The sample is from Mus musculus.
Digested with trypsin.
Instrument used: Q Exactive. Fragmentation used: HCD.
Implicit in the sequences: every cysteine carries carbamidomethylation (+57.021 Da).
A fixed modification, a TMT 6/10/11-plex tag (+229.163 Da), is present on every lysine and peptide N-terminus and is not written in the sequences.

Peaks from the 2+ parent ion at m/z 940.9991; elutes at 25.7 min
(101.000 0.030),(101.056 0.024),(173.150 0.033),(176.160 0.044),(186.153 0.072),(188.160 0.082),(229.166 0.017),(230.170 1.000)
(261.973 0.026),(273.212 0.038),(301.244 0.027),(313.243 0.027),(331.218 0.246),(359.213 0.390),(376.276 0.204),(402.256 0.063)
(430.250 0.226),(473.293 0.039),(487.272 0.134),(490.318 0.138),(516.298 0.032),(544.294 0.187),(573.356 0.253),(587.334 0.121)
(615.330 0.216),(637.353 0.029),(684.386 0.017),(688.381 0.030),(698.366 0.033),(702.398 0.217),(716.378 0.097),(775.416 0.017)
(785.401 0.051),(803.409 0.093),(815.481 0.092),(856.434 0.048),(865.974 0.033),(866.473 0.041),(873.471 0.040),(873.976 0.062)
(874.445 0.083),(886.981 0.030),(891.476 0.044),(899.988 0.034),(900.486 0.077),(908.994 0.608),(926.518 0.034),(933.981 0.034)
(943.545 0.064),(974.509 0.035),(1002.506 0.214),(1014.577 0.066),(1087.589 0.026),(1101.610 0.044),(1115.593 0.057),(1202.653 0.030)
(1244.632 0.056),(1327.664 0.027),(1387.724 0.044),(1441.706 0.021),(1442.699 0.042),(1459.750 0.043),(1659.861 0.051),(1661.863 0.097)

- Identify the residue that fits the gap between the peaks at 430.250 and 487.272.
  Delta = 57.022; match: glycine (G) (residue mass 57.021).

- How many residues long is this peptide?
  14 amino acid residues.

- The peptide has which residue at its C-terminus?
  Lysine, i.e. K.

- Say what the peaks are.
  y1 +K = 376.276, y2 +N = 490.318, y3 +M(ox) = 637.353, b1 +E = 359.213, b2 +A = 430.250, b3 +G = 487.272, b4 +G = 544.294, b5 +A = 615.330, b6 +T = 716.378, b7 +S = 803.409, b8 +A = 874.445, b9 +Q = 1002.506, b10 +I = 1115.593, b11 +E = 1244.632, y2-NH3 = 473.293, y3-CH4SO = 573.356, y4-CH4SO = 702.398, y5-CH4SO = 815.481, y6-CH4SO = 943.545, y7-CH4SO = 1014.577, y8-CH4SO = 1101.610, y9-CH4SO = 1202.653, b6-H2O = 698.366, b7-H2O = 785.401, b8-H2O = 856.434, b12-CH4SO = 1327.664, b13-CH4SO = 1441.706, a1 = 331.218, a2 = 402.256, a4 = 516.298, a5 = 587.334, a6 = 688.381, a7 = 775.416, a9 = 974.509, a10 = 1087.589, precursor-CH4SO++ = 908.994, tag ion = 230.170

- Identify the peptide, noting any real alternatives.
  EAGGATSAQIEM(ox)NK
Match probability: 99%
Could also be: -